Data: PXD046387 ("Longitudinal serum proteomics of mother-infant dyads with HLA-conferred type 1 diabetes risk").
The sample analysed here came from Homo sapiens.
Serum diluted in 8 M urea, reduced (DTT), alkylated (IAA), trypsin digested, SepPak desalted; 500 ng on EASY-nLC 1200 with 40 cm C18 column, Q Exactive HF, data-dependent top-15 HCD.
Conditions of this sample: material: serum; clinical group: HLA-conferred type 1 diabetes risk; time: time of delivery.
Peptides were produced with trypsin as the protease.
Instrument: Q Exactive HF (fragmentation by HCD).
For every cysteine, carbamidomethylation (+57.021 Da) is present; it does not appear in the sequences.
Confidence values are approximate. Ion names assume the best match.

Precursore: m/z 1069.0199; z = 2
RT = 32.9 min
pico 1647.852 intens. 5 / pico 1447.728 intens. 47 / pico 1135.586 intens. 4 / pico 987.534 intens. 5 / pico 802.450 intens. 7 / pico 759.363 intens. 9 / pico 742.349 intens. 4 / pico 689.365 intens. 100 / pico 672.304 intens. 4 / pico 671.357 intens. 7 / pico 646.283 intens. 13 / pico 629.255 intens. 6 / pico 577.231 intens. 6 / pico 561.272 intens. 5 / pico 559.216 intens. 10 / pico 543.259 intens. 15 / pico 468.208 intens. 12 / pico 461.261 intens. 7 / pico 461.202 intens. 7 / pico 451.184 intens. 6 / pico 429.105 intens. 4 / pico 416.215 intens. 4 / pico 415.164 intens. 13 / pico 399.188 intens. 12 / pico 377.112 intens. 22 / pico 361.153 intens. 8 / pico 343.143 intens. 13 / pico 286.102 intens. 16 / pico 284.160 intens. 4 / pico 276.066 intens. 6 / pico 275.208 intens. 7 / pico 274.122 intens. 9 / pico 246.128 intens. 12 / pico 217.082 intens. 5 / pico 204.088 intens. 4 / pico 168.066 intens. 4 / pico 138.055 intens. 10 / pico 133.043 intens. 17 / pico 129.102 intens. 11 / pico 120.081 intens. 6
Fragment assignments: y(2) +KK at 275.208, y(6) at 689.365, y(7) +I at 802.450, y(9) +NA at 987.534, y(13) at 1447.728, y(15) +SL at 1647.852, b(2) +TD at 217.082, b(3) +C at 377.112, b(5) +LS at 577.231, y(1)-H2O at 129.102, y(6)-H2O at 671.357, b(5)-H2O at 559.216, b(6)-H2O at 672.304, internal CL-CO at 246.128, internal CL at 274.122, internal DC at 276.066, internal CLS-H2O at 343.143, internal CLS at 361.153, internal PMGE at 415.164, internal PSFE at 461.202, internal PMGEK at 543.259, internal PSFENA at 646.283, F immonium at 120.081, C(cam) immonium at 133.043
Suggested sequence: TDCLSLPSFENAIPMGEKK
Estimated confidence: 99%
Theoretical neutral mass: 2136.0231 Da; Error: +1.0 ppm; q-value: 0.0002; Protein match: Complement factor H (CFH, P08603); Protein's organism: Homo sapiens; Neutral mass: 2136.025 Da